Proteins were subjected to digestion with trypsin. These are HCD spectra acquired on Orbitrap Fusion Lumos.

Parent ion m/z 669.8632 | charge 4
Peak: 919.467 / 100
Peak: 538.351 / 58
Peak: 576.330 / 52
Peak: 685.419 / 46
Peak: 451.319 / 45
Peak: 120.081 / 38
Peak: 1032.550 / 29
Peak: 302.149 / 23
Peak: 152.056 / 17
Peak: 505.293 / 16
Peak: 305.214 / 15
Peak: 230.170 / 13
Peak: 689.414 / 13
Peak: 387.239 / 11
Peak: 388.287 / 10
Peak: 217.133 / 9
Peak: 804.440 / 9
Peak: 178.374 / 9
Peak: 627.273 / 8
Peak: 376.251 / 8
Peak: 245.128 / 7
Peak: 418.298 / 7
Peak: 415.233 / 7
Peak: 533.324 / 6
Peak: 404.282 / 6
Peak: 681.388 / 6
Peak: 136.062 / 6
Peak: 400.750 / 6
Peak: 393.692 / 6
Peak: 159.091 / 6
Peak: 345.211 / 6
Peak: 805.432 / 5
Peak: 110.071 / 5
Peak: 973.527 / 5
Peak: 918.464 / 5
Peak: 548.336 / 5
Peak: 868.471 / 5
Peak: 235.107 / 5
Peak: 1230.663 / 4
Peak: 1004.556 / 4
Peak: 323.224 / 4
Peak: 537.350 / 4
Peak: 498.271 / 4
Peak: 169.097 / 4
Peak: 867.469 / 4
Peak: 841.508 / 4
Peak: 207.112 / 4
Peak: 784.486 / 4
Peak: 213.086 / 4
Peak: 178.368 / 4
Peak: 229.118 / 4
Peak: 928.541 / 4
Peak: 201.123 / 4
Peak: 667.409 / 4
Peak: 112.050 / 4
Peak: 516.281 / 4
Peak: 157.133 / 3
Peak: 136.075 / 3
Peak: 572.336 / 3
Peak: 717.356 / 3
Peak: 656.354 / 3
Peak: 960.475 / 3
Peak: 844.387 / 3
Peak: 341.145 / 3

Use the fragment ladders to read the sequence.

The precursor ion at m/z 669.8632 carries charge 4+, so its neutral mass is 2675.424 Da.

Reading the y ions from the C-terminus, with water plus a proton (19.018) as the start:
y1 451.319: +432.301 = K(+304.21)
y2 538.351: +87.032 = S
y3 685.419: +147.068 = F
y4 784.486: +99.067 = V
y5 841.508: +57.022 = G
y6 928.541: +87.033 = S
y ion 1230.663: +302.122 = a gap that this step does not resolve
From the last y ion to the intact peptide (MH+): 1445.77 = a gap that this step does not resolve

Here is the b series, read from the N-terminus and starting from a proton (1.007):
b1 376.251: +375.244 = A with the terminal +304.21
b2 505.293: +129.042 = E
b3 576.330: +71.037 = A
b4 689.414: +113.084 = L/I
b5 804.440: +115.026 = D
b6 919.467: +115.027 = D
b7 1032.550: +113.083 = L/I

Joining the ladders at b 1032.550 and y 1230.663: 414.23 = a gap that this step does not resolve

Partial sequence: (+304.21)-AEALDDL[414.23][302.122]SGVFSK(+304.21). I and L are not distinguished.

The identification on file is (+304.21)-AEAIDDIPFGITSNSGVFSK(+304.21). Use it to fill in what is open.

414.23: PFGI, 414.227 by calculation
302.122: TSN, 302.123 by calculation
Total: 2675.430 Da calculated, 2675.424 Da from the precursor.

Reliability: secure, 99%
Fragment annotation: 919.467: b6; 538.351: y2; 576.330: b3; 685.419: y3; 451.319: y1; 120.081: F immonium; 1032.550: b7; 302.149: int(PFG); 505.293: b2; 305.214: whole tag; 689.414: b4; 217.133: int(PF-CO); 804.440: b5; 376.251: b1; 245.128: int(PF); 415.233: int(IPFG); 548.336: a3; 235.107: int(FS); 1230.663: y9; 1004.556: a7; 841.508: y5; 207.112: int(FS-CO); 784.486: y4; 229.118: int(ID); 928.541: y6; 201.123: int(ID-CO); 667.409: y3-H2O; 516.281: int(PFGIT)